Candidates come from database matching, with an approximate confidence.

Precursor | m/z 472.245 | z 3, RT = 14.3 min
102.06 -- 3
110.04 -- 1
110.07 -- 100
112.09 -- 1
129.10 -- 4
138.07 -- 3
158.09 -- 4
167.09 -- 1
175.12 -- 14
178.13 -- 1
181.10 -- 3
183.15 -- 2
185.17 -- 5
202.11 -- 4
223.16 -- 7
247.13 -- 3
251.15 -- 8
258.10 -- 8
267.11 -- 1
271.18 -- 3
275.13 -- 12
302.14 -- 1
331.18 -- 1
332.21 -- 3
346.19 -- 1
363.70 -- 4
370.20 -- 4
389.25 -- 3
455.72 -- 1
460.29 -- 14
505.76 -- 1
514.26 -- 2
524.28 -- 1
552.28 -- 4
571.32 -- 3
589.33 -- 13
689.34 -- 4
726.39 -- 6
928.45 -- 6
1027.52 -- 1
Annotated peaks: 175.12: y1 | 389.25: y3 | 460.29: y4 | 589.33: y5 | 726.39: y6 | 363.70: y6²⁺ | 928.45: y8 | 1027.52: y9 | 514.26: y9²⁺ | 275.13: b2 | 138.07: b2²⁺ | 689.34: b6 | 158.09: y1-NH3 | 271.18: y2-NH3 | 571.32: y5-H2O | 455.72: y8-H2O²⁺ | 370.20: b3-H2O | 247.13: a2 | 223.16: HL-CO internal | 251.15: HL internal | 267.11: HE internal | 302.14: VSD internal | 102.06: imm. E | 110.07: imm. H | 112.09: imm. R-NH3
Peptide matches:
  HHLVSDHEATLR	99%
Modified residues: none; Molecular formula: C60H95N21O19; Monoisotopic mass: 1413.7113 Da; Cleavages seen: 8 of 11; Stretches of unproven order: S5-D6, T10-L11

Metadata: Sample from Homo sapiens. Recorded for this sample: strain: EBV-transformed B-lymphoblastoid cell line; material: cells; medium: RPMI with 10% fetal calf serum; extract: HLA-DQ bound peptides, anti-DQ affinity purification and acid elution; method: nano-LC C18, Q Exactive data-dependent acquisition, positive mode. Frag. method: HCD.